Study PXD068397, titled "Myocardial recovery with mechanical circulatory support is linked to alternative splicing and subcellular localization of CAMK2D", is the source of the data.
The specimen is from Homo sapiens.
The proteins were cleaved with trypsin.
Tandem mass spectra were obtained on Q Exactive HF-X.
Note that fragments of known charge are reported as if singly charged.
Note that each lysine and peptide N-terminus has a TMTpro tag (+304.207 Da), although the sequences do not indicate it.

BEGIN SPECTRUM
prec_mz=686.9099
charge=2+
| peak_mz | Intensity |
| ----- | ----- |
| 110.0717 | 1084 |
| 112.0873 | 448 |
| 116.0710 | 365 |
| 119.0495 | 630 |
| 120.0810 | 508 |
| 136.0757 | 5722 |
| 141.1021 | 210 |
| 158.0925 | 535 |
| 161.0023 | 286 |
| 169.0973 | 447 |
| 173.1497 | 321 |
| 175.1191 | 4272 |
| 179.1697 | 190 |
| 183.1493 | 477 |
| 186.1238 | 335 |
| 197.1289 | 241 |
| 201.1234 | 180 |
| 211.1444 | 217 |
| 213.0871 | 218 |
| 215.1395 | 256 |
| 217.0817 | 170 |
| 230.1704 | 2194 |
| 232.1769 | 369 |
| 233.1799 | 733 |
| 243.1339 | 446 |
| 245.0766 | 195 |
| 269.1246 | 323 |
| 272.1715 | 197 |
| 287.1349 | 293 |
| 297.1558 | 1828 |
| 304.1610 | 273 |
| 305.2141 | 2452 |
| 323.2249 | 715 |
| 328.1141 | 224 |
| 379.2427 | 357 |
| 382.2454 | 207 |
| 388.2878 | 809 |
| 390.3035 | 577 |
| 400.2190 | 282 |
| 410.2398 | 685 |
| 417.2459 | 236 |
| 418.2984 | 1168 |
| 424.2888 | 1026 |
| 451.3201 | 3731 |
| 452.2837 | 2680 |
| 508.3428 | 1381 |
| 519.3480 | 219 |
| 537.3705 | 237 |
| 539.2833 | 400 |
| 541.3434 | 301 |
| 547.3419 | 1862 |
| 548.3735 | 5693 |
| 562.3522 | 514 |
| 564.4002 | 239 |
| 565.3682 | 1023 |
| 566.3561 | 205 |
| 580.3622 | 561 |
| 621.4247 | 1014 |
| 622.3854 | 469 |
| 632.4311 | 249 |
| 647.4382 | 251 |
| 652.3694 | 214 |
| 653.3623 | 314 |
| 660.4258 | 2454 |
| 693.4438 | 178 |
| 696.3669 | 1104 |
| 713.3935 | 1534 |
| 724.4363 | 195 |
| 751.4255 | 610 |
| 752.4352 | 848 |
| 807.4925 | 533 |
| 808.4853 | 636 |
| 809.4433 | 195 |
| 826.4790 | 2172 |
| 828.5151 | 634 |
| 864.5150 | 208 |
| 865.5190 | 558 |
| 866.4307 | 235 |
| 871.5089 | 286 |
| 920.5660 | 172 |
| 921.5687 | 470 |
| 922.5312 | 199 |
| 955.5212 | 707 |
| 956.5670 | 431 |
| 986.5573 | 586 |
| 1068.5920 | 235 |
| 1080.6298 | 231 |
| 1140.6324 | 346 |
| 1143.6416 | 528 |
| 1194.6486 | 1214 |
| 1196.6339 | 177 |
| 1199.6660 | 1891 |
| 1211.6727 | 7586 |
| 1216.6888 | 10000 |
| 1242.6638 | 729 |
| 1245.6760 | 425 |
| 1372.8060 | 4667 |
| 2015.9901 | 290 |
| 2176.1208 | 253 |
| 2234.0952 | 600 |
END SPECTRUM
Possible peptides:
- LELPAQLER, confident, 99%
Chemical formula: C55[13C]7H106N14[15N]2O18 | Explained intensity: 27% | Bonds covered: 7 of 8 | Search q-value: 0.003 | Protein match: Cardiac-enriched FHL2-interacting protein (CEFIP, Q711Q0) | Residues: 1157-1165
Matched peaks: 112.0873 = R-NH3 immonium, 158.0925 = y1-NH3, 175.1191 = y1, 287.1349 = y2-NH3, 304.1610 = y2, 305.2141 = whole tag, 390.3035 = a1, 400.2190 = y3-NH3, 417.2459 = y3, 418.2984 = b1, 519.3480 = a2, 547.3419 = b2, 632.4311 = a3, 660.4258 = b3, 696.3669 = y6-NH3, 713.3935 = y6, 826.4790 = y7, 828.5151 = b5, 955.5212 = y8, 956.5670 = b6, 1372.8060 = precursor